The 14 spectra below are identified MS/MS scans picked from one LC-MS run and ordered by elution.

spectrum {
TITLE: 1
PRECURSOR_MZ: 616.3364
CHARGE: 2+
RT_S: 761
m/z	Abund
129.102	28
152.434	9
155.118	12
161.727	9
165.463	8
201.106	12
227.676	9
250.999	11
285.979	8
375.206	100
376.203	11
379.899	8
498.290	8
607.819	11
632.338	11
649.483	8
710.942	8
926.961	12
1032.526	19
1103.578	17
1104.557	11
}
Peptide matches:
1. KAATLDEAREK (fairly confident)
Calculated mass: 1230.6568 Da
Precursor mass error: +1.2 ppm
From protein: Pyrimidine-nucleoside phosphorylase (BATR1942_17740, A0ABM5M2R0)
Location: 285-295
Observed mass: 1230.658 Da
Matched peaks:
- y5+, 632.338
- y9+, 1032.526
- y10+, 1103.578
- y1-H2O+, 129.102
- precursor-NH3++, 607.819

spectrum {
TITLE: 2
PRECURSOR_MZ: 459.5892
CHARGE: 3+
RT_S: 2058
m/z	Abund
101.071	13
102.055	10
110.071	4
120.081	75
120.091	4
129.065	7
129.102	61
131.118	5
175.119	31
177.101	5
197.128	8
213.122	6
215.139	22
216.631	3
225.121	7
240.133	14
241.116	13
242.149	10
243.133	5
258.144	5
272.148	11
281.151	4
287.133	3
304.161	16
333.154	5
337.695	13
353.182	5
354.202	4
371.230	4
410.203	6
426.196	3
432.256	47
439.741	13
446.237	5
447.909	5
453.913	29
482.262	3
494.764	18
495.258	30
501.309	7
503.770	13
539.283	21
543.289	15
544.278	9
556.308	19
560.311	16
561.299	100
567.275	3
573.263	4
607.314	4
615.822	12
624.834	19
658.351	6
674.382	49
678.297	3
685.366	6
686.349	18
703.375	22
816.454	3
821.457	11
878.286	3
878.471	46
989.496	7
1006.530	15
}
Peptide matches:
1. KEIQGFIEKER (confident)
Calculated mass: 1375.7460 Da
Precursor mass error: -0.1 ppm
From protein: Germination protease (gpr, A0ABM5LZ34)
Location: 33-43
Observed mass: 1375.746 Da
Matched peaks:
- y1+, 175.119
- y2+, 304.161
- y3+, 432.256
- y3++, 216.631
- y4+, 561.299
- y4++, 281.151
- y5+, 674.382
- y5++, 337.695
- y6+, 821.457
- y7+, 878.471
- y7++, 439.741
- y8+, 1006.530
- y8++, 503.770
- y9++, 560.311
- y10++, 624.834
- b2+, 258.144
- b3+, 371.230
- b5+, 556.308
- b6+, 703.375
- b7+, 816.454
- y2-NH3+, 287.133
- y4-H2O+, 543.289
- y4-NH3+, 544.278
- y4-H2O++, 272.148
- y8-NH3+, 989.496
- y8-H2O++, 494.764
- y8-NH3++, 495.258
- y10-H2O++, 615.822
- b2-H2O+, 240.133
- b2-NH3+, 241.116
- b3-NH3+, 354.202
- b4-NH3+, 482.262
- b5-NH3+, 539.283
- b6-H2O+, 685.366
- b6-NH3+, 686.349
- precursor-NH3+++, 453.913
- int(EI-CO), 215.139
- int(EI-H2O), 225.121
- int(IQ), 242.149
- int(EI), 243.133
- int(QGF), 333.154
- int(IQGF), 446.237
- Q immonium, 101.071
- E immonium, 102.055
- F immonium, 120.081

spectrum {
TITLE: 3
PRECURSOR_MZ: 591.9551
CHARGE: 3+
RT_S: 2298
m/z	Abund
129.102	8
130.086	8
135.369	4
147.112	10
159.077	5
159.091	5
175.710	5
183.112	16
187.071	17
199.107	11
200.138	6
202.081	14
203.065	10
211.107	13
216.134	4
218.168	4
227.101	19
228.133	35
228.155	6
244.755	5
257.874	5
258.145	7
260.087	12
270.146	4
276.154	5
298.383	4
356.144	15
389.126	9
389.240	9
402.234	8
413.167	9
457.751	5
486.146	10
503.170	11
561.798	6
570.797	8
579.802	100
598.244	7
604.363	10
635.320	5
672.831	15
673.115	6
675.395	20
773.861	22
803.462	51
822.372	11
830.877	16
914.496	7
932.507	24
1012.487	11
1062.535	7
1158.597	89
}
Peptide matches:
1. INSDGEPEEGAASKIEK (confident)
Calculated mass: 1772.8428 Da
Precursor mass error: +0.4 ppm
From protein: Oligopeptide ABC transporter (Binding lipoprotein) (BATR1942_03350, A0ABM5LUU7)
Location: 77-93
Observed mass: 1772.843 Da
Matched peaks:
- y1+, 147.112
- y2+, 276.154
- y3+, 389.240
- y5+, 604.363
- y6+, 675.395
- y8+, 803.462
- y8++, 402.234
- y9+, 932.507
- y11+, 1158.597
- y11++, 579.802
- y13++, 672.831
- y15++, 773.861
- y16++, 830.877
- b2+, 228.133
- y1-H2O+, 129.102
- y1-NH3+, 130.086
- y2-H2O+, 258.145
- y9-H2O+, 914.496
- y9-H2O++, 457.751
- y11-H2O++, 570.797
- y12-H2O++, 635.320
- y16-NH3++, 822.372
- b2-NH3+, 211.107
- b4-NH3+, 413.167
- b6-H2O+, 598.244
- a2+, 200.138
- int(AS), 159.077
- int(GE), 187.071
- int(EP-CO), 199.107
- int(NS), 202.081
- int(SD), 203.065
- int(SK), 216.134
- int(EP), 227.101
- int(SDG), 260.087
- int(EPE), 356.144
- int(SDGE), 389.126

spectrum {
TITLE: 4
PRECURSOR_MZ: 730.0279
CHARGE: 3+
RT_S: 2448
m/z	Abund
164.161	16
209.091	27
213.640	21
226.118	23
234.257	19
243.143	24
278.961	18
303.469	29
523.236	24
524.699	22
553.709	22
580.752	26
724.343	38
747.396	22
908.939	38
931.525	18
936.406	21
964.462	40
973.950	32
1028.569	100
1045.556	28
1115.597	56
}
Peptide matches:
1. NKESNESFHSPALSQANTVK (fairly confident)
Calculated mass: 2187.0556 Da
Precursor mass error: +2.9 ppm
From protein: Catalase (BATR1942_17545, A0ABM5M350)
Location: 519-538
Observed mass: 2187.062 Da
Matched peaks:
- y7+, 747.396
- y9+, 931.525
- y10+, 1028.569
- y11+, 1115.597
- y17++, 908.939
- b2+, 243.143
- b8+, 936.406
- b10++, 580.752
- y18-H2O++, 964.462
- b2-NH3+, 226.118
- precursor-NH3+++, 724.343

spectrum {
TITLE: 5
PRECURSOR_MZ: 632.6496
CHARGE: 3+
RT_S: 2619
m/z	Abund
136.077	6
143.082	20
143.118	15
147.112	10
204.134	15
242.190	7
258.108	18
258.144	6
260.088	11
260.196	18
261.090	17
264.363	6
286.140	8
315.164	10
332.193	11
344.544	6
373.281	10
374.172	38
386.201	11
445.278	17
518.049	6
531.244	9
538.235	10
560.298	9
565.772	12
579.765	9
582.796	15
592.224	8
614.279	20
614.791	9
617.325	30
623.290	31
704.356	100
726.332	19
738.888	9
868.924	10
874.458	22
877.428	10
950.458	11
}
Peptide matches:
1. AADYKKDTEGISGDIQGK (confident)
Calculated mass: 1894.9272 Da
Precursor mass error: -0.1 ppm
From protein: Lipoprotein (BATR1942_00260, A0ABN3Z639)
Location: 174-191
Observed mass: 1894.927 Da
Matched peaks:
- y1+, 147.112
- y2+, 204.134
- y3+, 332.193
- y4+, 445.278
- y5+, 560.298
- y6+, 617.325
- y7+, 704.356
- y9+, 874.458
- y16++, 877.428
- b2+, 143.082
- b3+, 258.108
- b14++, 726.332
- y3-NH3+, 315.164
- y16-NH3++, 868.924
- b10-H2O++, 531.244
- int(GIS), 258.144
- int(SGD), 260.088
- int(GDI), 286.140
- Y immonium, 136.077

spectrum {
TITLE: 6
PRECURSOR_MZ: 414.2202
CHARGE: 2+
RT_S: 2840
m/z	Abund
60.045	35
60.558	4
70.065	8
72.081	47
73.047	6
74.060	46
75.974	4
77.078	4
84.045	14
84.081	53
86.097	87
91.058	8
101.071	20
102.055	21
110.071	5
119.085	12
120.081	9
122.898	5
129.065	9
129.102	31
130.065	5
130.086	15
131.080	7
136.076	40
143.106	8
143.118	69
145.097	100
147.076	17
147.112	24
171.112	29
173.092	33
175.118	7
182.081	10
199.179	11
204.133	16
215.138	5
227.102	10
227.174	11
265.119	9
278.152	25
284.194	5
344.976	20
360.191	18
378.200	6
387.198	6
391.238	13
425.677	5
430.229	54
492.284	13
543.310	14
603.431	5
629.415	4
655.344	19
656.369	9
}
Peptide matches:
1. TAYTLMK (confident)
Calculated mass: 826.4259 Da
Precursor mass error: -0.0 ppm
From protein: Penicillin-binding protein 1 (BATR1942_02680, A0ABN3Z7L4)
Location: 301-307
Observed mass: 826.426 Da
Matched peaks:
- y1+, 147.112
- y2+, 278.152
- y3+, 391.238
- y4+, 492.284
- y5+, 655.344
- b2+, 173.092
- y1-H2O+, 129.102
- y1-NH3+, 130.086
- a1+, 74.060
- a2+, 145.097
- int(YTL-H2O), 360.191
- int(YTL), 378.200
- K-NH3 immonium, 84.081
- L/I immonium, 86.097
- Y immonium, 136.076

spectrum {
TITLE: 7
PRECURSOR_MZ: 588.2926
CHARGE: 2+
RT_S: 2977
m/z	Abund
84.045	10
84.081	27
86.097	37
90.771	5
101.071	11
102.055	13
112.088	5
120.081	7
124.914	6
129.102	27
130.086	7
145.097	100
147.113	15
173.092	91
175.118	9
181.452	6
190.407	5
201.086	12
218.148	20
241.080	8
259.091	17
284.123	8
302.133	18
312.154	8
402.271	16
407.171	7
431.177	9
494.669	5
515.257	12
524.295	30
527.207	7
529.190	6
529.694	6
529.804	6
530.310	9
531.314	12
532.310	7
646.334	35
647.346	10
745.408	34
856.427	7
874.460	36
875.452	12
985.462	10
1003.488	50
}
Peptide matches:
1. TAEEVDEALAK (confident)
Calculated mass: 1174.5717 Da
Precursor mass error: -0.9 ppm
From protein: YqiW (BATR1942_10305, A0ABN3ZBV6)
Location: 30-40
Observed mass: 1174.571 Da
Matched peaks:
- y1+, 147.113
- y2+, 218.148
- y4+, 402.271
- y5+, 531.314
- y6+, 646.334
- y7+, 745.408
- y8+, 874.460
- y9+, 1003.488
- b2+, 173.092
- b3+, 302.133
- b4+, 431.177
- y1-H2O+, 129.102
- y1-NH3+, 130.086
- b3-H2O+, 284.123
- a2+, 145.097
- int(AE), 201.086
- int(EE-H2O), 241.080
- int(EE), 259.091
- E-H2O immonium, 84.045
- K-NH3 immonium, 84.081
- L/I immonium, 86.097
- E immonium, 102.055

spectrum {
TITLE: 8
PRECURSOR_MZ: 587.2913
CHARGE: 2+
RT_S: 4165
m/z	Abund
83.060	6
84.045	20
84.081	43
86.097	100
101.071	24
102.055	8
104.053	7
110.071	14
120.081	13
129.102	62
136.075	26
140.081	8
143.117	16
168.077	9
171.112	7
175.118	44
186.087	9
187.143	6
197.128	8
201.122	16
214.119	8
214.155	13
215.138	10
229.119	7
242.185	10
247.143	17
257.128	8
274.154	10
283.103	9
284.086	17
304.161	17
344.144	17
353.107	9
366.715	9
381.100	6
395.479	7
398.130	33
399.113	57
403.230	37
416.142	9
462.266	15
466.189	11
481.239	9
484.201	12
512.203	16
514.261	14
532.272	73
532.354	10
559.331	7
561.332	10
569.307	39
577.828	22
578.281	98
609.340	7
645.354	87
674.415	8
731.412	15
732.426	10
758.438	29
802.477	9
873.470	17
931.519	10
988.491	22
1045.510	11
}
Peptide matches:
1. QGDDLLEVER (confident)
Calculated mass: 1172.5673 Da
Precursor mass error: +0.6 ppm
From protein: N-acyl amino acid synthase FeeM catalytic core domain-containing protein (BATR1942_00910, A0ABN3Z935)
Location: 70-79
Observed mass: 1172.568 Da
Matched peaks:
- y1+, 175.118
- y2+, 304.161
- y3+, 403.230
- y4+, 532.272
- y5+, 645.354
- y6+, 758.438
- y7+, 873.470
- y8+, 988.491
- y9+, 1045.510
- b2+, 186.087
- b4+, 416.142
- y4-H2O+, 514.261
- b2-H2O+, 168.077
- b3-H2O+, 283.103
- b3-NH3+, 284.086
- b4-H2O+, 398.130
- b4-NH3+, 399.113
- b5-NH3+, 512.203
- a1+, 101.071
- precursor-H2O++, 578.281
- int(DL-CO), 201.122
- int(DL), 229.119
- int(DDL), 344.144
- E-H2O immonium, 84.045
- L/I immonium, 86.097
- E immonium, 102.055
Probable co-eluting peptide: QLEQLVTVSR [z=2] - y4+ 462.266, y5+ 561.332, y6+ 674.415, y7+ 802.477, y8+ 931.519

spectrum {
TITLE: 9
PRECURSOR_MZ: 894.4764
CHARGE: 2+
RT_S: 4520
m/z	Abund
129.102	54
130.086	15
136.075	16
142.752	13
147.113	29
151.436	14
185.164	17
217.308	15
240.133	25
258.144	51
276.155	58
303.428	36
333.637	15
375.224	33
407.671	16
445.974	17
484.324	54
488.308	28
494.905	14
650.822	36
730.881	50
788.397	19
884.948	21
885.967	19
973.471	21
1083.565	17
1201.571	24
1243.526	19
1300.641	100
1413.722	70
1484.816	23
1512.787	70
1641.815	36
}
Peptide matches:
1. LVDTAGIRETEDIVEK (fairly confident)
Calculated mass: 1786.9313 Da
Precursor mass error: +3.9 ppm
From protein: tRNA modification GTPase MnmE (trmE, A0ABM5M3E9)
Location: 273-288
Observed mass: 1786.938 Da
Matched peaks:
- y1+, 147.113
- y2+, 276.155
- y3+, 375.224
- y4+, 488.308
- y13++, 730.881
- y14++, 788.397
- b12+, 1300.641
- b12++, 650.822
- b13+, 1413.722
- b14+, 1512.787
- y1-H2O+, 129.102
- y1-NH3+, 130.086
- y2-H2O+, 258.144
- a2+, 185.164
- precursor-NH3++, 885.967

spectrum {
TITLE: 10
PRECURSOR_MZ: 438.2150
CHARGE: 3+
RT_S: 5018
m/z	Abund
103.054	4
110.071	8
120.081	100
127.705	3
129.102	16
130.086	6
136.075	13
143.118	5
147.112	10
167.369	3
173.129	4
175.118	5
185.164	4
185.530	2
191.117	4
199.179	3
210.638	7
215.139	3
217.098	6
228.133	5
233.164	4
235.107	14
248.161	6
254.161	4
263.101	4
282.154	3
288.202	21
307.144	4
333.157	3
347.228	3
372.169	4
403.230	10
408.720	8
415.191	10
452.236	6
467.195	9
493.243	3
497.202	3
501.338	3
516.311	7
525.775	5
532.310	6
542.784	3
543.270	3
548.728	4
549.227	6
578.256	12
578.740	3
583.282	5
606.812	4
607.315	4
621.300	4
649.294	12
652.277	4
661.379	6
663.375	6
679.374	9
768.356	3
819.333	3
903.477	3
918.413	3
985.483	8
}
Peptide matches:
1. FDFSHFGQVTK (confident)
Calculated mass: 1311.6248 Da
Precursor mass error: -1.2 ppm
From protein: Alanine--tRNA ligase (alaS, A0ABN3ZBS1)
Location: 598-608
Observed mass: 1311.623 Da
Matched peaks:
- y1+, 147.112
- y2+, 248.161
- y3+, 347.228
- y5+, 532.310
- y6+, 679.374
- y7++, 408.720
- y8+, 903.477
- y8++, 452.236
- y9++, 525.775
- y10++, 583.282
- b2+, 263.101
- b4+, 497.202
- y1-H2O+, 129.102
- y1-NH3+, 130.086
- a2+, 235.107
- int(QV), 228.133
- int(FGQ), 333.157
- int(FSH), 372.169
- H immonium, 110.071
- F immonium, 120.081

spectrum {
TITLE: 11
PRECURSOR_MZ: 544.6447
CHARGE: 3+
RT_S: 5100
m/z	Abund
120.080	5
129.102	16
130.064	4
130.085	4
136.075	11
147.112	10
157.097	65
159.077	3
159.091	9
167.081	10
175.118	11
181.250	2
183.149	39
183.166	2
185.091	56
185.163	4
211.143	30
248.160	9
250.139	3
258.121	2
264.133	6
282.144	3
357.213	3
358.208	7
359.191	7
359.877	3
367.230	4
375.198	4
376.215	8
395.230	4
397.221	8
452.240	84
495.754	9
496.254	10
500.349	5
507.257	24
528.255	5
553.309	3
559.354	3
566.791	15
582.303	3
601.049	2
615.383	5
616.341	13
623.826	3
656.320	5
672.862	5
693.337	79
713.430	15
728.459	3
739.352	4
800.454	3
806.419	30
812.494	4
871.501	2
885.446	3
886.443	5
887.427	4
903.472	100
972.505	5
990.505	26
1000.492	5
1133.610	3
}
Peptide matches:
1. RRGELYELDIVLR (fairly confident)
Calculated mass: 1630.9155 Da
Precursor mass error: -2.0 ppm
From protein: Galactose-1-phosphate uridylyltransferase (galT, A0ABM5M274)
Location: 364-376
Observed mass: 1630.912 Da
Matched peaks:
- y1+, 175.118
- y4+, 500.349
- y5+, 615.383
- y6+, 728.459
- b4++, 250.139
- b9++, 566.791
- b11++, 672.862
- b7-H2O+, 886.443
- b7-NH3+, 887.427
- Y immonium, 136.075

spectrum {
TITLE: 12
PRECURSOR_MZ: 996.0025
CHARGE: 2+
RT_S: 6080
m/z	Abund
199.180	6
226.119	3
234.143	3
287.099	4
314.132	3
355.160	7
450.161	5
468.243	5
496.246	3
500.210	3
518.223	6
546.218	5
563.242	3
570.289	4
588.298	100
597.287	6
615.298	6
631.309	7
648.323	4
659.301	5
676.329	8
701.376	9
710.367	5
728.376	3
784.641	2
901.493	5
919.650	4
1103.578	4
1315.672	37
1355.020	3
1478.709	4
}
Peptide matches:
1. LLDGNYPDTTSLIPQESK (fairly confident)
Calculated mass: 1989.9895 Da
Precursor mass error: +0.5 ppm
From protein: Beta sliding clamp (BATR1942_18620, A0ABM5M3C4)
Location: 244-261
Observed mass: 1989.990 Da
Matched peaks:
- y2+, 234.143
- y5+, 588.298
- y6+, 701.376
- y8+, 901.493
- y10+, 1103.578
- y12+, 1315.672
- y13+, 1478.709
- b6+, 676.329
- y5-H2O+, 570.289
- b5-NH3+, 496.246
- b6-NH3+, 659.301
- a2+, 199.180
- int(PQ), 226.119
- int(DGN), 287.099
- int(PDT), 314.132
- int(PQE), 355.160
- int(DGNY), 450.161
- int(IPQE), 468.243
- int(PDTTSL), 615.298

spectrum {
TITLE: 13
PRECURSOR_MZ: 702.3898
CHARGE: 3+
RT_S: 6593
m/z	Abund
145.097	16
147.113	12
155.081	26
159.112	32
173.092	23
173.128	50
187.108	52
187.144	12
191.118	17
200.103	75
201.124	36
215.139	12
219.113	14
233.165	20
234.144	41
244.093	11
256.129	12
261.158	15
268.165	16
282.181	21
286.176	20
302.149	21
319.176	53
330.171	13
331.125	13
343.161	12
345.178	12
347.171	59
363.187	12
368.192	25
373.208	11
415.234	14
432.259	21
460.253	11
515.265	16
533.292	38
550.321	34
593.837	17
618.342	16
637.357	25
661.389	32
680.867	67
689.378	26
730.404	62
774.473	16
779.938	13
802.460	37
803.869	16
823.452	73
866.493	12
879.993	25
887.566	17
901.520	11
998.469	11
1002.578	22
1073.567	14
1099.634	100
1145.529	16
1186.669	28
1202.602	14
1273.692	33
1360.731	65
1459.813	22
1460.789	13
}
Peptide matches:
1. GAAFISVVSSSPDLLKGIESK (confident)
Calculated mass: 2104.1416 Da
Precursor mass error: +2.8 ppm
From protein: Aminopeptidase (BATR1942_04990, A0ABM5LW09)
Location: 95-115
Observed mass: 2104.148 Da
Matched peaks:
- y1+, 147.113
- y2+, 234.144
- y3+, 363.187
- y5+, 533.292
- y6+, 661.389
- y7+, 774.473
- y9+, 1002.578
- y10+, 1099.634
- y10++, 550.321
- y11+, 1186.669
- y11++, 593.837
- y12+, 1273.692
- y12++, 637.357
- y13+, 1360.731
- y13++, 680.867
- y14++, 730.404
- y15++, 779.938
- y16++, 823.452
- y17++, 879.993
- b3+, 200.103
- b4+, 347.171
- b5+, 460.253
- y3-H2O+, 345.178
- y3-H2O++, 173.092
- a4+, 319.176
- a5+, 432.259
- int(SV-CO), 159.112
- int(IS-CO), 173.128
- int(SV), 187.108
- int(AF-CO), 191.118
- int(IS), 201.124
- int(AF), 219.113
- int(FI-CO), 233.165
- int(FI), 261.158
- int(SVV-H2O), 268.165
- int(SVV), 286.176
- int(SVVS), 373.208
Probable co-eluting peptide: TNDVAGDGTTTATVLAQAMIR [z=3] - b3+ 331.125, y5+ 618.342, y6+ 689.378, y7+ 802.460

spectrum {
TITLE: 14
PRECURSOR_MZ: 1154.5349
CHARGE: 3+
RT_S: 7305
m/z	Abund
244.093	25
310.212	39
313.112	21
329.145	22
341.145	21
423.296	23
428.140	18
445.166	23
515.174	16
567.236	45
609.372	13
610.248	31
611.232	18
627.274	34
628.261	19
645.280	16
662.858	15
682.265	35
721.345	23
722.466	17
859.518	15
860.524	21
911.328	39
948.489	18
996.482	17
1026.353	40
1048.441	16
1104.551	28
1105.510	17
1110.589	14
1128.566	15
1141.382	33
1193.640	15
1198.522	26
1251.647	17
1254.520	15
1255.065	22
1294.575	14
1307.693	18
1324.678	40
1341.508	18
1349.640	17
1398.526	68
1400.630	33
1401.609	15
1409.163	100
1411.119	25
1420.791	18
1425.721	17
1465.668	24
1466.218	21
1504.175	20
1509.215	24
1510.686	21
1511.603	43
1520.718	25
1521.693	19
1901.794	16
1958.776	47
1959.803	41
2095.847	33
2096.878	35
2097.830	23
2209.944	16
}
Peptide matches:
1. SNNESLPVLLWIHGGGYILGSIDDNDDTC[Carbamidomethyl]MR (fairly confident)
Calculated mass: 3460.6028 Da
Precursor mass error: -5.7 ppm
From protein: Carboxylesterase (BATR1942_06670, A0ABN3ZDQ0)
Location: 70-100
Observed mass: 3460.583 Da
Matched peaks:
- y4+, 567.236
- y5+, 682.265
- y7+, 911.328
- y8+, 1026.353
- y9+, 1141.382
- y11+, 1341.508
- y12+, 1398.526
- y13+, 1511.603
- y17+, 1901.794
- y19+, 2095.847
- y19++, 1048.441
- y25++, 1409.163
- y27++, 1509.215
- b4+, 445.166
- b6+, 645.280
- b4-NH3+, 428.140
- b5-NH3+, 515.174
- b6-H2O+, 627.274
- b6-NH3+, 628.261
- int(NE), 244.093
- int(LPV), 310.212
- int(LPVL), 423.296
- int(PVLLW), 609.372

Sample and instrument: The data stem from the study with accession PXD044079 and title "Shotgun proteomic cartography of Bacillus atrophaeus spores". The sample was sourced from Bacillus atrophaeus ATCC 9372. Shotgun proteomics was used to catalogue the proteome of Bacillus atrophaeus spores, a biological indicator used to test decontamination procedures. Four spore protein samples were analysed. Protease used: trypsin. Note that the instrument was Q Exactive HF.